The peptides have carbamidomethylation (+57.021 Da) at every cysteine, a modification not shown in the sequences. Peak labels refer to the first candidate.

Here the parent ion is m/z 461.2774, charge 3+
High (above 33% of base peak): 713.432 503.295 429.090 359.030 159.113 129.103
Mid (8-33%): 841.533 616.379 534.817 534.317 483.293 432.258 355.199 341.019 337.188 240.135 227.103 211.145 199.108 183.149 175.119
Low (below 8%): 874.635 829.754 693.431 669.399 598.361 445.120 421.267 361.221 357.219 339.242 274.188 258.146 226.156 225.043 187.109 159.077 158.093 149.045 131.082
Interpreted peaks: int AS-CO = 131.08, y1-NH3 = 158.09, int AS = 159.08, a2 = 159.11, y1 = 175.12, int PL-CO = 183.15, b2 = 187.11, int PE-CO = 199.11, int PL = 211.15, int KP = 226.16, int PE = 227.10, int EK-H2O = 240.14, int EK = 258.15, y2 = 274.19, int KPE-H2O = 337.19, int KPL = 339.24, int KPE = 355.20, y7++ = 357.22, y3 = 361.22, y8++ = 421.27, y4 = 432.26, int KPEK = 483.29, y5 = 503.30, y10++ = 534.32, y10++ isotope = 534.82, y11++ = 598.36, y6 = 616.38, b6 = 669.40, y7 = 713.43, y8 = 841.53
Rank 1: SVKPEKPLAASVR 99%
Mods: none
Molecular formula: C61H108N18O18
Explained intensity: 65%
Bond coverage: 10 of 12
Protein: Interleukin-1 receptor-associated kinase-like 2 (IRAK2, O43187)
Organism: Homo sapiens
Observed mass: 1380.810 Da
Residues the ladder does not order: S1-V2, P4-E5

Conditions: Organism: Homo sapiens. Fragmentation | HCD.